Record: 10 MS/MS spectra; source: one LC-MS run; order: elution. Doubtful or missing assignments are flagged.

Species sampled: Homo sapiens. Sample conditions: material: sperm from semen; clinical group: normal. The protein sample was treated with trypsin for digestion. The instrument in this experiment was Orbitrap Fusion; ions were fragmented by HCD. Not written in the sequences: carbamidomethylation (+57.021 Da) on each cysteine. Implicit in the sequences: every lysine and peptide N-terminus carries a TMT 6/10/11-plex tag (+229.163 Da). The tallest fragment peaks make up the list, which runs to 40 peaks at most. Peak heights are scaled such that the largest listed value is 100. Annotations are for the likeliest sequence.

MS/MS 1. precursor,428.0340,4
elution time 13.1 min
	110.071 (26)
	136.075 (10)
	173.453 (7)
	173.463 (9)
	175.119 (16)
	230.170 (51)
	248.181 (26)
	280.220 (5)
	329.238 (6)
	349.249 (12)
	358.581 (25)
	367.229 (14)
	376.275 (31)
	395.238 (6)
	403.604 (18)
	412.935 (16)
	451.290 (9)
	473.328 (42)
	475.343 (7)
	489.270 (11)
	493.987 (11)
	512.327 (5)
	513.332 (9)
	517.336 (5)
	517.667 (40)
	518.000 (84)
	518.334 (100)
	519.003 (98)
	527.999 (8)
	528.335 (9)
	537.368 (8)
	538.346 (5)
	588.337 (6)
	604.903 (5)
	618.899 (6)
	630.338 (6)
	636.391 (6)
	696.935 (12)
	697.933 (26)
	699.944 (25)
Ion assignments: none
Candidate peptides: unidentified

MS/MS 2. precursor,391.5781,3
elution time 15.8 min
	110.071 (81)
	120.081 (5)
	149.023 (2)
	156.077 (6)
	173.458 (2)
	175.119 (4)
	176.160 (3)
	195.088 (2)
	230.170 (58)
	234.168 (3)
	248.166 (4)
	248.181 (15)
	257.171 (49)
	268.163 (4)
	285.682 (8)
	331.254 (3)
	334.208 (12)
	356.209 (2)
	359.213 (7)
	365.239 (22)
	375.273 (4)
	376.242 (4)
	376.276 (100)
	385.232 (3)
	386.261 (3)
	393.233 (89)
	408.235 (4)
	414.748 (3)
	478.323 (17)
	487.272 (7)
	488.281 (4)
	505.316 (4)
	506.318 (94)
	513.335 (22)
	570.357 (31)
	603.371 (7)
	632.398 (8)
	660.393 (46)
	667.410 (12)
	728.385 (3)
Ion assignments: none
Candidate peptides: no peptide assigned

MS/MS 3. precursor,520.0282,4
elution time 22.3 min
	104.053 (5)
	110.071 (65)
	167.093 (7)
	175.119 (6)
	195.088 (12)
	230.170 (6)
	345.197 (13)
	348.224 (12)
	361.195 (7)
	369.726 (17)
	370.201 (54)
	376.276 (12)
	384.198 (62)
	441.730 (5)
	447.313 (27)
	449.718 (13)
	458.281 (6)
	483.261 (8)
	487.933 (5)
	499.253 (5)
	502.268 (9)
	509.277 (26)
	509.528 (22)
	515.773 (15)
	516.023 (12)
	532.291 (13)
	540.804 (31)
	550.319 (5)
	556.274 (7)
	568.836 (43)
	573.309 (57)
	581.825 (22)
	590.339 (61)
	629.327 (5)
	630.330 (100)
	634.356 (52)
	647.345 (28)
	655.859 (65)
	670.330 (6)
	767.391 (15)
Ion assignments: none
Candidate peptides: no reliable match

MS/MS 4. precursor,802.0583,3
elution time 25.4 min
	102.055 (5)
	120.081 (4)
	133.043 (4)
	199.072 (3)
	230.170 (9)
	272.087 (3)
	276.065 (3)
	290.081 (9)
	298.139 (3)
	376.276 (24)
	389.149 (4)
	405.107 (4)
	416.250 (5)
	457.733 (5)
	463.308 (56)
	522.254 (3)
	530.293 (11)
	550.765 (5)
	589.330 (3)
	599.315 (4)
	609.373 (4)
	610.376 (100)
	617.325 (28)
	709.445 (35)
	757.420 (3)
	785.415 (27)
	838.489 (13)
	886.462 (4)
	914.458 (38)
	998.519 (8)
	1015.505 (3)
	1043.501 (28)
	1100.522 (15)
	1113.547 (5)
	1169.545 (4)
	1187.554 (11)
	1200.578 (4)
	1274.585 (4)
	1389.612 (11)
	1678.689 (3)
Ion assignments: none
Candidate peptides: unidentified

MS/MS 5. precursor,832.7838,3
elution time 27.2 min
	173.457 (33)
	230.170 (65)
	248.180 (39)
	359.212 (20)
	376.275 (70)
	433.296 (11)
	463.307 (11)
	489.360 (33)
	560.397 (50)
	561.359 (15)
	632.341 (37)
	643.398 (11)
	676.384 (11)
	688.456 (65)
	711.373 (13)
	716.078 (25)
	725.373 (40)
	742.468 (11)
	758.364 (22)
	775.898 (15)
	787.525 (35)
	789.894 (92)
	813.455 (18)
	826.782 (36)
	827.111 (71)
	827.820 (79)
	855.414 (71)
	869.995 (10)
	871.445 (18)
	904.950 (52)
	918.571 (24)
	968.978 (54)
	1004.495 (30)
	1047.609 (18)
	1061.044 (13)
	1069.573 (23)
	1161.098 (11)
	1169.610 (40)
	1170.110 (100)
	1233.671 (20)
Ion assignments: none
Candidate peptides: unknown

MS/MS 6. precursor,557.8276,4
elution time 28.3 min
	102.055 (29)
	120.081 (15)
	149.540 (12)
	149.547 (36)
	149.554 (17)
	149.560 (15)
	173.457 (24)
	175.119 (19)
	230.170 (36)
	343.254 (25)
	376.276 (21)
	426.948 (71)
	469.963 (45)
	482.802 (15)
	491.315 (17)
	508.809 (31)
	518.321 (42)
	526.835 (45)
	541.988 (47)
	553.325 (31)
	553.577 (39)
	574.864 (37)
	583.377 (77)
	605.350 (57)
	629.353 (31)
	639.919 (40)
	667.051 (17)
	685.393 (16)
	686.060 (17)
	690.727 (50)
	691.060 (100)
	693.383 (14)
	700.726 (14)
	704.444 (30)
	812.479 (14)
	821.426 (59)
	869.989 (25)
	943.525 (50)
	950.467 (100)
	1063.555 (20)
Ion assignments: none
Candidate peptides: no reliable match

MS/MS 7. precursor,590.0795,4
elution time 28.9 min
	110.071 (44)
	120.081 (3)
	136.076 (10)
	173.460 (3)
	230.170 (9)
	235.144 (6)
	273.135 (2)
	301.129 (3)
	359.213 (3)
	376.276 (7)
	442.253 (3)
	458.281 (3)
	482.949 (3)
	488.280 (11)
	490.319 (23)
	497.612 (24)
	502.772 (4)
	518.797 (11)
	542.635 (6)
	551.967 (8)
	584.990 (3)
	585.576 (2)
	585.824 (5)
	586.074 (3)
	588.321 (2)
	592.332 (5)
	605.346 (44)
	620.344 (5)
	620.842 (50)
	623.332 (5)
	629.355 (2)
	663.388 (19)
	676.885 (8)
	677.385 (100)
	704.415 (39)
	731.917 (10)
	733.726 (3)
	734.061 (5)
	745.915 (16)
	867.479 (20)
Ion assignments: none
Candidate peptides: no peptide assigned

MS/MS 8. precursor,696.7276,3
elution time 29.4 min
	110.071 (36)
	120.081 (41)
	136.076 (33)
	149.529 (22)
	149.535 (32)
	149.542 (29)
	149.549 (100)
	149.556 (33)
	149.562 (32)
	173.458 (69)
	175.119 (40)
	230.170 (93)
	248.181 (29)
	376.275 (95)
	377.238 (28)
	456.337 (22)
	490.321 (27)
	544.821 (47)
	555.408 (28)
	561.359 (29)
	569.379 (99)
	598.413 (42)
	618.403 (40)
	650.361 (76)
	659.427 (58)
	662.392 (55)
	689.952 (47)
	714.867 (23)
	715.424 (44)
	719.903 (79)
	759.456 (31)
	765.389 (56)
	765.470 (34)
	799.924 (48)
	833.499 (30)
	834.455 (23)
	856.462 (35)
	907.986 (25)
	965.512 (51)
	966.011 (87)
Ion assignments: none
Candidate peptides: none found

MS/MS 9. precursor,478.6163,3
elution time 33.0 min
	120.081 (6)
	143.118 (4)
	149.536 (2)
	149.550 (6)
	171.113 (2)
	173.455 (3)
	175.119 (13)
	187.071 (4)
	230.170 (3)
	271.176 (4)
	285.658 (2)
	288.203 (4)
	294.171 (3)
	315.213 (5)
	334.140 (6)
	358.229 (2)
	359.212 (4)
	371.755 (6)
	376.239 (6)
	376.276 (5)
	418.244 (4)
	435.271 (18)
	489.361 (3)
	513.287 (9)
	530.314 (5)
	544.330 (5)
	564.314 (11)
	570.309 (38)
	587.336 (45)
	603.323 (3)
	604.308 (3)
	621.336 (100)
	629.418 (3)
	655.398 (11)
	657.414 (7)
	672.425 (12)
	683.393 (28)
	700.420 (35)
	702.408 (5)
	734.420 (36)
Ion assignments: 621.336 (y5), 734.420 (y6), 700.420 (b4), 683.393 (b4-NH3), 175.119 (y1), 672.425 (a4), 564.314 (y4), 120.081 (F immonium), 143.118 (internal IG-CO), 230.170 (cleaved tag), 604.308 (y5-NH3), 603.323 (y5-H2O), 171.113 (internal IG)
Candidate peptides:
* LTQQIGFLER | 0.70

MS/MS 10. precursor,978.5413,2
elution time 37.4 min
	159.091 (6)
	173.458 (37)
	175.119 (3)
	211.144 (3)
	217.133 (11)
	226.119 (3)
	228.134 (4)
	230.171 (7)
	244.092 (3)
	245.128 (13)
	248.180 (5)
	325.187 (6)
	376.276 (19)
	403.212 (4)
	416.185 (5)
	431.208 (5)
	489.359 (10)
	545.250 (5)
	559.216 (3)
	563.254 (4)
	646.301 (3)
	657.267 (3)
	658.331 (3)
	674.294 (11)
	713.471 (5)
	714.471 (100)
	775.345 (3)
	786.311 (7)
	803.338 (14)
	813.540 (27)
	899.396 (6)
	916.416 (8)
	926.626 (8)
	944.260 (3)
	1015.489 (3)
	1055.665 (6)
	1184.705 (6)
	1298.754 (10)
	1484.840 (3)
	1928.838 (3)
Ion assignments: none
Candidate peptides: no peptide assigned